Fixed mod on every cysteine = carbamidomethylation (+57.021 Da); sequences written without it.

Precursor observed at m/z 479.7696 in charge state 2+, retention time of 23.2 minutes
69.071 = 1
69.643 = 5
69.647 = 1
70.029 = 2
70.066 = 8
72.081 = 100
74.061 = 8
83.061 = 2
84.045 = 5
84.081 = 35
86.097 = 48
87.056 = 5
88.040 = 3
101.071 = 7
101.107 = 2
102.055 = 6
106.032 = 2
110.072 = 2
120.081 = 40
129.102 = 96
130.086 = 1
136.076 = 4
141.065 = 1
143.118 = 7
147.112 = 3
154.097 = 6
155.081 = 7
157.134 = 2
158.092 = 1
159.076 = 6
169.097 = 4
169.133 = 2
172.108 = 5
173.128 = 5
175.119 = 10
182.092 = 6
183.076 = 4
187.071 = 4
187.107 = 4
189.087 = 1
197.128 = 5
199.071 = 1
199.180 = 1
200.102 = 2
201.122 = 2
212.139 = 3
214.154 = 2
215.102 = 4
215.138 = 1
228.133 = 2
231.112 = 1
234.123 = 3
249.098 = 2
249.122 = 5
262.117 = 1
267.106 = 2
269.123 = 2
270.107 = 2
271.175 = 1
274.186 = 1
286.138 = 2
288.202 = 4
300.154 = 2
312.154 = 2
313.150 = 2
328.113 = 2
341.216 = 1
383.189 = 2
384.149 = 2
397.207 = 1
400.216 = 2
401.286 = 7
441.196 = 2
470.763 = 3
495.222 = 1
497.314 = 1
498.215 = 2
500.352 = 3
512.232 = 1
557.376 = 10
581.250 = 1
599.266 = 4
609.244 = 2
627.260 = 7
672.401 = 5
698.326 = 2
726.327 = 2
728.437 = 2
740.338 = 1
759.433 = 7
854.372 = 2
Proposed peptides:
- QASN(+0.98)GVLIR (prob. 95%)
Calculated mass: 957.5243 Da | Precursor error: +0.3 ppm | Bond coverage: 7 of 8 | Source protein: Aminopeptidase N (ANPEP, P15144) | Species: Homo sapiens | Observed mass: 957.525 Da | Residues the ladder does not order: Q1-A2
Fragment assignments: immonium V (72.081) | immonium L/I (86.097) | y1+ (175.119) | y5+ (557.376) | y7+ (759.433) | y3+ (401.286) | a1+ (101.071) | b2-H2O+ (182.092) | y6+ (672.401) | a2+ (172.108) | immonium Q-NH3 (84.045) | b2-NH3+ (183.076) | y2+ (288.202) | precursor-H2O++ (470.763) | y4+ (500.352) | b2+ (200.102) | b4-H2O+ (384.149) | b3-NH3+ (270.107) | b3-H2O+ (269.123) | y2-NH3+ (271.175) | y1-NH3+ (158.092)

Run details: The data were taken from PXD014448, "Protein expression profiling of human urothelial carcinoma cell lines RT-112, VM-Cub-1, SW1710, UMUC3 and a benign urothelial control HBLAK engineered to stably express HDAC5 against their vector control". The sample derives from Homo sapiens. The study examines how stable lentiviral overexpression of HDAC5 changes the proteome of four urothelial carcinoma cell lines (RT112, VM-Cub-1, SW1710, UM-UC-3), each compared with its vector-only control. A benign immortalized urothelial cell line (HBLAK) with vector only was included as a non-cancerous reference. Conditions of this sample: strain: HBLAK; material: cultured cells; genotype: empty vector control; health: benign urothelial; medium: CnT-Prime epithelial culture medium. The digestion used trypsin. Note that the data were acquired on Q Exactive with HCD fragmentation.